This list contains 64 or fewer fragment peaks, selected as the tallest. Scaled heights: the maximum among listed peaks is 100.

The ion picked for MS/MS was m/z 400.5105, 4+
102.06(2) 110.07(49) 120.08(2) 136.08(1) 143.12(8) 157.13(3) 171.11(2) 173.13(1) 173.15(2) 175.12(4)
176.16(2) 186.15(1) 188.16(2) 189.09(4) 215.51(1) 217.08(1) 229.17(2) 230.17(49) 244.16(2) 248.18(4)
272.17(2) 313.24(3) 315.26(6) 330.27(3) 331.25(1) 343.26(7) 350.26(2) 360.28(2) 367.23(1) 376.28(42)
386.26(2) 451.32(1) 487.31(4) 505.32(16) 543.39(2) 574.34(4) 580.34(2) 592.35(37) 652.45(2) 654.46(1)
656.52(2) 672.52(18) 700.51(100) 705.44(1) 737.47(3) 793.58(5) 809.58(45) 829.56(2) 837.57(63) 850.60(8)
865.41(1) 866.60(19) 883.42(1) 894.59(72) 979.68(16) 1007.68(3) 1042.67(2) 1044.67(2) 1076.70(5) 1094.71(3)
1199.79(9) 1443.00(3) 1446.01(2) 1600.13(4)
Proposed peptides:
1. (tmt)-IK(tmt)HGLSEK(tmt) (confidence 0.99)
Mods: a TMT 6/10/11-plex tag on the N-terminus, a TMT 6/10/11-plex tag on K2 and a TMT 6/10/11-plex tag on K8
Elemental formula: C64[13C]12H130N15[15N]3O18
Calculated mass: 1598.0124 Da
Precursor mass error: +0.3 ppm
Explained intensity: 86%
Bonds covered: 7 of 7
Protein match: OCIA domain-containing protein 2 (OCIAD2, Q56VL3)
Organism: Homo sapiens
Measured neutral mass: 1598.013 Da
Residues whose order the peaks leave open: none
Fragment assignments:
y1 376.28
y2 505.32
y3 592.35
y4 705.44
b1 343.26
b2 700.51
b3 837.57
b4 894.59
b5 1007.68
b6 1094.71
y2-H2O 487.31
y2-H2O^2+ 244.16
y3-H2O 574.34
b6-H2O 1076.70
a1 315.26
a2 672.52
a3 809.58
a4 866.60
a5 979.68
int(GL-CO) 143.12
int(GL) 171.11
int(SE-CO) 189.09
int(SE) 217.08
Imm-E 102.06
Imm-H 110.07
cleaved tag 230.17

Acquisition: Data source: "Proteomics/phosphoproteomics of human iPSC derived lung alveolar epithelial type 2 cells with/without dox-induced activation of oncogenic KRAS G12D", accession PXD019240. Organism: Homo sapiens. The proteins had been digested by trypsin. Measured on Q Exactive HF-X. Where isotope peaks gave a fragment's charge, it was converted to its singly charged m/z.